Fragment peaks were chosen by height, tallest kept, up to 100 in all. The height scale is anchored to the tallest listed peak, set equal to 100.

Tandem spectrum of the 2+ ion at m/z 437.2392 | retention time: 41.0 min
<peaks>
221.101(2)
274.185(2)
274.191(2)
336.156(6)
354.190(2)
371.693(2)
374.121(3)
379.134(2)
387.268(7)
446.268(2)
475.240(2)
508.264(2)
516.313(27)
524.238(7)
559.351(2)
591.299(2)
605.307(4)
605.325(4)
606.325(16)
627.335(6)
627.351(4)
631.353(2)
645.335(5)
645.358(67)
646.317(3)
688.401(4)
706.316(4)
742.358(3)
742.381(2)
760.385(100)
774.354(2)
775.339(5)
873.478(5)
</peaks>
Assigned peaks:
274.185: y2 +VR
387.268: y3 +I
516.313: y4 +E
645.358: y5 +E
760.385: y6 +D
627.351: y5-H2O
742.381: y6-H2O
371.693: y6-H2O++
374.121: int. DEE
Rank 1: LDEEIVR
Est. probability: 99%
Formula: C37H64N10O14
Calculated mass: 872.4603 Da
Mass error: +4.0 ppm
Matched intensity: 70%
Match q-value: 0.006
Neutral mass: 872.464 Da
Stretches of unproven order: V6-R7

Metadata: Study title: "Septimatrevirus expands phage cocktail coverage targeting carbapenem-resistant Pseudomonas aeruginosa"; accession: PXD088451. Protease for the digest: trypsin. Acquired on timsTOF HT.